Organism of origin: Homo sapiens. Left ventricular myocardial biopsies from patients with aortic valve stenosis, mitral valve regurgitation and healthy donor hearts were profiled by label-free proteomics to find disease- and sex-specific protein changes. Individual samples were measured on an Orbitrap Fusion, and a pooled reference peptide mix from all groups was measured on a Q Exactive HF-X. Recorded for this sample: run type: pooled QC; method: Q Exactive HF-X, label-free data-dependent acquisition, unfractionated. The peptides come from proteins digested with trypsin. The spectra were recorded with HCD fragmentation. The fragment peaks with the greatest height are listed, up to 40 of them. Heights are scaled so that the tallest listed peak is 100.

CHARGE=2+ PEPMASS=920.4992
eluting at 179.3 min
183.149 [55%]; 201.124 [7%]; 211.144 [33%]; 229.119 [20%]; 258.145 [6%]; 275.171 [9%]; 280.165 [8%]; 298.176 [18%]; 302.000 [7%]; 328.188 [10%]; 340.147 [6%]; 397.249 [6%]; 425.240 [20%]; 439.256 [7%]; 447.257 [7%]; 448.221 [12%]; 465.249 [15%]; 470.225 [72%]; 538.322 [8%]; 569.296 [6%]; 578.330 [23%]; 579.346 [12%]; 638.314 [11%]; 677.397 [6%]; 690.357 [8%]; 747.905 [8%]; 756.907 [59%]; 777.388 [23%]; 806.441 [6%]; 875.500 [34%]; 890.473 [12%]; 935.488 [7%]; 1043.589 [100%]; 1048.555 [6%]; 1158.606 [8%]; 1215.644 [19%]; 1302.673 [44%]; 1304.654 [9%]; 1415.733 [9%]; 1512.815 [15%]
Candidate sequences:
* LDVPISGDPAPTVIW(+3.99)QK [90%]
PTMs: oxidation to kynurenine on W15
Calculated mass: 1838.9778 Da
Explained intensity: 82%
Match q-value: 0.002
Order not shown by the fragments: L1-D2, P9-A10, P11-T12, Q16-K17
Annotated peaks: 275.171 [y2], 465.249 [y3], 578.330 [y4], 677.397 [y5], 875.500 [y7], 1043.589 [y9], 1158.606 [y10], 1215.644 [y11], 1302.673 [y12], 1512.815 [y14], 756.907 [y14++], 806.441 [y15++], 229.119 [b2], 328.188 [b3], 425.240 [b4], 538.322 [b5], 258.145 [y2-NH3], 448.221 [y3-NH3], 747.905 [y14-H2O++], 201.124 [a2], 183.149 [internal PI-CO], 211.144 [internal PI], 280.165 [internal PIS-H2O], 298.176 [internal PIS], 470.225 [internal PISGD]